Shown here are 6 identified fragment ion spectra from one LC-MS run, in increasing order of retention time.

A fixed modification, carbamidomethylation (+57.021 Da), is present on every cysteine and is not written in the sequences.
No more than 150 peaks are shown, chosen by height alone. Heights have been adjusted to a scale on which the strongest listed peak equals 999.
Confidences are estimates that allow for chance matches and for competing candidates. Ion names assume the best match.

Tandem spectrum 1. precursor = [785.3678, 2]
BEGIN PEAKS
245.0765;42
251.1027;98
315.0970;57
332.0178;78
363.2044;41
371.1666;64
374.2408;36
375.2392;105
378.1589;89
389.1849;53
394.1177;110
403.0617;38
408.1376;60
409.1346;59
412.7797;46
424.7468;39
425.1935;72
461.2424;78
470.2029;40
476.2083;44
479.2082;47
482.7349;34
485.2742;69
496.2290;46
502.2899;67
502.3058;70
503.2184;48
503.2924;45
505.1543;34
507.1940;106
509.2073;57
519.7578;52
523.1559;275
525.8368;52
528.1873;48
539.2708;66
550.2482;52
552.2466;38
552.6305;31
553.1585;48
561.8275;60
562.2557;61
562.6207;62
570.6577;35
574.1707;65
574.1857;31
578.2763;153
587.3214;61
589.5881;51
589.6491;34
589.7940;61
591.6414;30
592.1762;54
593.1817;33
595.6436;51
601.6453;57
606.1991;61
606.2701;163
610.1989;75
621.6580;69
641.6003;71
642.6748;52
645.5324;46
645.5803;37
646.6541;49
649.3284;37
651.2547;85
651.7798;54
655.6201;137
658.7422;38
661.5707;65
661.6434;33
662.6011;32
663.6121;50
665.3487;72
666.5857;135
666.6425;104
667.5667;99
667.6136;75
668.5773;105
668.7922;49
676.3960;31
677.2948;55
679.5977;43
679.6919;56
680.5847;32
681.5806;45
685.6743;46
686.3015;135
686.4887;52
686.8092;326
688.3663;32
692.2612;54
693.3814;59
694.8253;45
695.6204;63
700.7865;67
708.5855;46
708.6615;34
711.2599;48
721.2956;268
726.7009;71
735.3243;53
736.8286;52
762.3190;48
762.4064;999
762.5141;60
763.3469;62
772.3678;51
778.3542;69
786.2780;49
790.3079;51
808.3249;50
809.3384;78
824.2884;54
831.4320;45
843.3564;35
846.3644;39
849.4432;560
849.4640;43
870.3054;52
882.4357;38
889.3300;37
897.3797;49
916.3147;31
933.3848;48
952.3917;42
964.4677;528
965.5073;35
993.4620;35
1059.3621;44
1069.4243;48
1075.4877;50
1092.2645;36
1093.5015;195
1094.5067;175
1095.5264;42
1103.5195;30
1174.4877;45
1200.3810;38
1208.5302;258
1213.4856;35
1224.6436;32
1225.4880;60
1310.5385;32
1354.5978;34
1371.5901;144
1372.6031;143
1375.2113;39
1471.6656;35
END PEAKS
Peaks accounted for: 374.2408 = y3 +NIK, 502.2899 = y4 +Q, 665.3487 = y5 +Y, 762.4064 = y6 +P, 849.4432 = y7 +S, 964.4677 = y8 +D, 482.7349 = y8 2+, 1093.5015 = y9 +E, 1208.5302 = y10 +D, 1371.5901 = y11 +Y, 686.3015 = y11 2+, 606.2701 = b5, 721.2956 = b6 +D, 808.3249 = b7 +S, 1310.5385 = b11, 485.2742 = y4-NH3, 831.4320 = y7-H2O, 1075.4877 = y9-H2O, 677.2948 = y11-H2O 2+, 790.3079 = b7-H2O, 578.2763 = a5, 378.1589 = internal VYD, 408.1376 = internal YDE, 476.2083 = internal SPYQ, 503.2184 = internal PYQN, 503.2924 = y4 iso1, 1094.5067 = y9 iso1, 1372.6031 = y11 iso1
Putative peptide: VVYDEDSPYQNIK (very high, 99%)

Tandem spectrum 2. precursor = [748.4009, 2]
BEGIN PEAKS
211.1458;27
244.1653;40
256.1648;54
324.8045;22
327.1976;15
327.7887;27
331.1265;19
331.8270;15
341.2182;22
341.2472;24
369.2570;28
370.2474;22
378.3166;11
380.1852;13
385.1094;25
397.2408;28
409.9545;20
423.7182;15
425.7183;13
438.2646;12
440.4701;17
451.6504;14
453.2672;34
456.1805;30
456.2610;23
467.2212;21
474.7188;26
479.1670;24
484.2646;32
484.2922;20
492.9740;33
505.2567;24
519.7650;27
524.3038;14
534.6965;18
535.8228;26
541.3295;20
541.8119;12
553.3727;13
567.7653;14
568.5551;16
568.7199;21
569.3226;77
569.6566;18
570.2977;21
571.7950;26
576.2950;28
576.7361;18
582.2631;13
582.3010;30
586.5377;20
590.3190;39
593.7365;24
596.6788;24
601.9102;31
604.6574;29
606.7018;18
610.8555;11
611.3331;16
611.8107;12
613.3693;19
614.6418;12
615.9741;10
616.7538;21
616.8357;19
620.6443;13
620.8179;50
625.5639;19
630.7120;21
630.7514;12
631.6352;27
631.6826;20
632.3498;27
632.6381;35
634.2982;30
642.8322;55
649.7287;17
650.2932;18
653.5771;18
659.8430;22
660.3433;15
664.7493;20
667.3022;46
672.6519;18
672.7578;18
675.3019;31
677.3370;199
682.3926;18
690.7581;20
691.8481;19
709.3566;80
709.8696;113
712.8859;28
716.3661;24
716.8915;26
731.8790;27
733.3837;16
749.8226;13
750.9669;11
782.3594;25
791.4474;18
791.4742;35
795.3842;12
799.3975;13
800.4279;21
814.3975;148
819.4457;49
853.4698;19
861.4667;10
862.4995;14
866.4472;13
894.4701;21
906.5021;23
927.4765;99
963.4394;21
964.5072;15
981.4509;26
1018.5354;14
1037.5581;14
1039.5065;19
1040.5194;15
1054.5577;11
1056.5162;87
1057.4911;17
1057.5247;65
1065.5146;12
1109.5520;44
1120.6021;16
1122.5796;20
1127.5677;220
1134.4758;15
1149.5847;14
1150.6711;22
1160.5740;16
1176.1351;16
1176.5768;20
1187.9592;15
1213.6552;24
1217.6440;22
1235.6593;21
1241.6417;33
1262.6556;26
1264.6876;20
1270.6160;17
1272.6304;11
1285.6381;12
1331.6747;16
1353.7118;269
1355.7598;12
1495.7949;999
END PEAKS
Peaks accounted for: 590.3190 = y5, 677.3370 = y6 +S, 814.3975 = y7 +H, 927.4765 = y8 +L, 1056.5162 = y9 +E, 1127.5677 = y10 +A, 620.8179 = y11 2+ +L, 1353.7118 = y12 +L, 712.8859 = y13 2+ +A, 256.1648 = b3 +AAL, 369.2570 = b4 +L, 569.3226 = b6 +AE, 682.3926 = b7 +L, 906.5021 = b9 +HS, 1149.5847 = b11 +EN, 1262.6556 = b12 +L, 1039.5065 = y9-NH3, 519.7650 = y9-H2O 2+, 1109.5520 = y10-H2O, 611.8107 = y11-H2O 2+, 1331.6747 = b13-H2O, 541.3295 = a6, 1495.7949 = prec, 467.2212 = internal ELHS, 1057.5247 = y9 iso1
Putative peptide: AALLAELHSENLSK (very high, 99%)

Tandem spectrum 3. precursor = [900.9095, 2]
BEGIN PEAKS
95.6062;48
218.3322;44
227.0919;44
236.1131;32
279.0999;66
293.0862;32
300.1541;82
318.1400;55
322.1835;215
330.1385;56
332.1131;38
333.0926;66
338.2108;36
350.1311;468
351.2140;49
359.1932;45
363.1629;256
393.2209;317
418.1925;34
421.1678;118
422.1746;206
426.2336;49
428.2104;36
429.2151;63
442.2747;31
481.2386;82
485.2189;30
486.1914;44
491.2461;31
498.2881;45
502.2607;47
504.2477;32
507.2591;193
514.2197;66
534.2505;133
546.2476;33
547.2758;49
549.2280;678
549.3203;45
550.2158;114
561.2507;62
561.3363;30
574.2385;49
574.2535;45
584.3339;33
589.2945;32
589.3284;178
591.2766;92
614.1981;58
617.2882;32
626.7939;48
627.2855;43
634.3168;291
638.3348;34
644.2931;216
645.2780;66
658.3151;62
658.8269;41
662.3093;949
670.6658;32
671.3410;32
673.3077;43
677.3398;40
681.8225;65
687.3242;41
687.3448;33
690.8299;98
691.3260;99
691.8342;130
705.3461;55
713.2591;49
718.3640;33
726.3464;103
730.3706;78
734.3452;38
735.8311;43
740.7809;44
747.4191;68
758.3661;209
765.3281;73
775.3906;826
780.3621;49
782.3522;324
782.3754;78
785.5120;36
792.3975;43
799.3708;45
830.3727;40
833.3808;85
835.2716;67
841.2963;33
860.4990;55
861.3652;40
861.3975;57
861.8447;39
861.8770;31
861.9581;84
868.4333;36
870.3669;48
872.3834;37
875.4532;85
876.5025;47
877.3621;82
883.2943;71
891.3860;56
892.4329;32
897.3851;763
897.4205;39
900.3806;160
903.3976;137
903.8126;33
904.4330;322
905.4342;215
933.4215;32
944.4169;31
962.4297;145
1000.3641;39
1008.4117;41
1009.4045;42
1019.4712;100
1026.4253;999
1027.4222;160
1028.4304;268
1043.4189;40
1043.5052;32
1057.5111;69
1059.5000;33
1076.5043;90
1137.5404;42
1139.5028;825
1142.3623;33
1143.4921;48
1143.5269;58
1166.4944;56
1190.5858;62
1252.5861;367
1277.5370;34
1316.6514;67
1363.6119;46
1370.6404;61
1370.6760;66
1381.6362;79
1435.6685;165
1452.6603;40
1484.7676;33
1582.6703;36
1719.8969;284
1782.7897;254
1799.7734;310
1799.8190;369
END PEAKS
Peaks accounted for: 322.1835 = y2 +FR, 393.2209 = y3 +A, 507.2591 = y4 +N, 782.3522 = y6 +M[Oxidation]Q, 897.3851 = y7 +D, 1026.4253 = y8 +E, 1139.5028 = y9 +L, 1252.5861 = y10 +L, 626.7939 = y10 2+, 690.8299 = y11 2+ +Q, 726.3464 = y12 2+ +A, 350.1311 = b3 +ADY, 421.1678 = b4 +A, 549.2280 = b5 +Q, 662.3093 = b6 +L, 775.3906 = b7 +L, 904.4330 = b8 +E, 1019.4712 = b9 +D, 1166.4944 = b10 +M[Oxidation], 765.3281 = y6-NH3, 833.3808 = y7-CH4SO, 962.4297 = y8-CH4SO, 1008.4117 = y8-H2O, 1009.4045 = y8-NH3, 561.2507 = y9-H2O 2+, 1316.6514 = y11-CH4SO, 1363.6119 = y11-NH3, 658.8269 = y11-CH4SO 2+, 681.8225 = y11-H2O 2+, 799.3708 = y13-NH3 2+, 644.2931 = b6-H2O, 645.2780 = b6-NH3, 758.3661 = b7-NH3, 1277.5370 = b11-NH3, 634.3168 = a6, 363.1629 = internal YAQ, 691.3260 = y11 2+ iso1, 691.8342 = y11 2+ iso2, 905.4342 = b8 iso1, 1027.4222 = y8 iso1
Putative peptide: ADYAQLLEDM[Oxidation]QNAFR (very high, 99%)

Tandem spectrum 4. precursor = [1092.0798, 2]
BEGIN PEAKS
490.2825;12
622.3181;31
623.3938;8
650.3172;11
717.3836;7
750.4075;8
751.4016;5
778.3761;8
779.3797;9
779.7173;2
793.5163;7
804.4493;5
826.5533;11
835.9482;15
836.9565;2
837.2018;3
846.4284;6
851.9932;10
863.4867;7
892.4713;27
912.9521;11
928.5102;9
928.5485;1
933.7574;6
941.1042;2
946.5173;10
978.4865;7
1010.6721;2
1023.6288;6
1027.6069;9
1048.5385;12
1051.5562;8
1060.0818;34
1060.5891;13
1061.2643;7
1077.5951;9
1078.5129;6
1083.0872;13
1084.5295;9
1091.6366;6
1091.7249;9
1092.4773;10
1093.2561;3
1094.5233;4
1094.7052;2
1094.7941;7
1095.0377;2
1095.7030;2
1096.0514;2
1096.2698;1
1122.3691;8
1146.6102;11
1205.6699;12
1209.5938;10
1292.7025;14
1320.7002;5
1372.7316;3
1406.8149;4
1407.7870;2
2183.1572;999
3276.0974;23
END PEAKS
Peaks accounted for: 490.2825 = y4, 863.4867 = y7 +ILM[Oxidation], 1205.6699 = y10 +QTL, 1292.7025 = y11 +S, 835.9482 = y14 2+ +HQL, 650.3172 = b6, 778.3761 = b7 +Q, 978.4865 = b9 +LS, 717.3836 = b13 2+, 1060.0818 = prec-CH4SO 2+, 2183.1572 = prec, 1060.5891 = prec-CH4SO 2+ iso1
Putative peptide: AQEALHQLSQTLILM[Oxidation]ETIK (high, 90%)

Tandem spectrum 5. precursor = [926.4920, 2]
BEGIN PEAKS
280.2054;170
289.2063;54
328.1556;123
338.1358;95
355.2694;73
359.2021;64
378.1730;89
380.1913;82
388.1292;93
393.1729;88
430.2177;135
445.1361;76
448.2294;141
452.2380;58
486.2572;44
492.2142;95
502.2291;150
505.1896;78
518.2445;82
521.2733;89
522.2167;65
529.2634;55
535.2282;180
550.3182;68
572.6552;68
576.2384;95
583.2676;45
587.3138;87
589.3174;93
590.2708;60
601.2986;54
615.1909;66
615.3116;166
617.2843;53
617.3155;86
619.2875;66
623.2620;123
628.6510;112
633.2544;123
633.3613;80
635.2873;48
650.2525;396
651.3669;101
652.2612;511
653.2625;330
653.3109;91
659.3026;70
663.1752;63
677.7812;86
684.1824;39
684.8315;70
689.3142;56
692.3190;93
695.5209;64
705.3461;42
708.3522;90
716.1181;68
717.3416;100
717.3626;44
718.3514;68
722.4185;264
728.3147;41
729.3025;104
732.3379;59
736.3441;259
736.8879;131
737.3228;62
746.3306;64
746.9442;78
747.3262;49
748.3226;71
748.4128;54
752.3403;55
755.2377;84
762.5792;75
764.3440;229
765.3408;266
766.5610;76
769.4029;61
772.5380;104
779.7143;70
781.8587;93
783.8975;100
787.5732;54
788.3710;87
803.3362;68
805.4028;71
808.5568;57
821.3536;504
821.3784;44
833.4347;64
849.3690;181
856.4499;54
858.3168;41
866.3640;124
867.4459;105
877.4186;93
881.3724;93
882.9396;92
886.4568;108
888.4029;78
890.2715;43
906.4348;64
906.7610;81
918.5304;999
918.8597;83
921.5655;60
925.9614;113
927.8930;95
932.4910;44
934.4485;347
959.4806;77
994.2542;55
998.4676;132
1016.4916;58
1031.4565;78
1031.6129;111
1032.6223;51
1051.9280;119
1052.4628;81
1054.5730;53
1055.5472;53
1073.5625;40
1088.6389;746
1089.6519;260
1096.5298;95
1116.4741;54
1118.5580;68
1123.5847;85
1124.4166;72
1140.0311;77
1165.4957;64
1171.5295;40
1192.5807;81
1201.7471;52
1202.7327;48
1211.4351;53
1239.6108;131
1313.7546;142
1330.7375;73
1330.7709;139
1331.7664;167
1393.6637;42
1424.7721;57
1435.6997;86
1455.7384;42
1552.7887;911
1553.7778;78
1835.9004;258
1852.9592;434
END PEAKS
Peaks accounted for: 651.3669 = y5, 722.4185 = y6 +A, 918.5304 = y8 +PV, 1031.6129 = y9 +I, 1088.6389 = y10 +G, 1201.7471 = y11 +I, 1330.7709 = y12 +E, 393.1729 = b3 +TQY, 522.2167 = b4 +E, 764.3440 = b6 +EI, 821.3536 = b7 +G, 934.4485 = b8 +I, 521.2733 = y4-NH3, 633.3613 = y5-H2O, 1313.7546 = y12-NH3, 867.4459 = y15-NH3 2+, 505.1896 = b4-NH3, 633.2544 = b5-H2O, 746.3306 = b6-H2O, 803.3362 = b7-H2O, 736.3441 = a6, 1032.6223 = y9 iso1, 1089.6519 = y10 iso1, 1331.7664 = y12 iso1
Putative peptide: TQYEEIGIPVALLSYR (high, 90%)

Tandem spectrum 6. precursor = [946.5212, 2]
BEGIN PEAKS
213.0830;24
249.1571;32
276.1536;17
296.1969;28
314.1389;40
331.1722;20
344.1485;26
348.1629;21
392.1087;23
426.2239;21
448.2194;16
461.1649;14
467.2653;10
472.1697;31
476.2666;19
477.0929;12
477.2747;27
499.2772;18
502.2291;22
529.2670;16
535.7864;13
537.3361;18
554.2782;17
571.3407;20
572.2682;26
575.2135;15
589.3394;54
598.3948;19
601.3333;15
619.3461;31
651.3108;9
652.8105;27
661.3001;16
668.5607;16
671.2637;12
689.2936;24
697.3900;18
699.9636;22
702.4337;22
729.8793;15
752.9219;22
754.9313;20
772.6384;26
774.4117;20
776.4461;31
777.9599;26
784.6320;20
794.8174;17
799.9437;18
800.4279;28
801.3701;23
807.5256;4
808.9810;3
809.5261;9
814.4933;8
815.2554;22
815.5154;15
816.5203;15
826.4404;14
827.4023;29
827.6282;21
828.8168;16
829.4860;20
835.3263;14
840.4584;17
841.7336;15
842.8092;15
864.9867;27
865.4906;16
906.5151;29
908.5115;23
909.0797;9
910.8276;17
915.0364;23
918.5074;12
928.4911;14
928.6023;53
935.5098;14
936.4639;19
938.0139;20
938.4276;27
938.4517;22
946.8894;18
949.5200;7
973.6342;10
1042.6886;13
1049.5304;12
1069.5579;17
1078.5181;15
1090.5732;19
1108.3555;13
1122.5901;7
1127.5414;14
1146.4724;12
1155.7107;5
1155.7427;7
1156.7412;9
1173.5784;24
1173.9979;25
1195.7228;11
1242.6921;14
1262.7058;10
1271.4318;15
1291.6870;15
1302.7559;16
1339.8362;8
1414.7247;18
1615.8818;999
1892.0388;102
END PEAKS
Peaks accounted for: 276.1536 = y2 +EK, 476.2666 = y4 +VT, 702.4337 = y6 +LL, 815.5154 = y7 +L, 928.6023 = y8 +I, 1302.7559 = y11 +M[Oxidation]NL, 1615.8818 = y14 +PDT, 864.9867 = y15 2+ +I, 571.3407 = y5-H2O, 572.2682 = b5-H2O, 1173.5784 = b10-NH3, 249.1571 = a2, 1892.0388 = prec, 213.0830 = internal PD, 461.1649 = internal PDTM[Oxidation], 816.5203 = y7 iso1, 865.4906 = y15 2+ iso1
Putative peptide: YIPDTM[Oxidation]NLILLLVTEK (very high, 99%)

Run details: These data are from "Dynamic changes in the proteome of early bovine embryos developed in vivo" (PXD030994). The sample derives from Bos taurus. Recorded for this sample: strain: Holstein (donor dams); material: pooled embryos; setting: developed in vivo; time: blastocyst. Cleavage enzyme: trypsin. MS instrument: timsTOF Pro.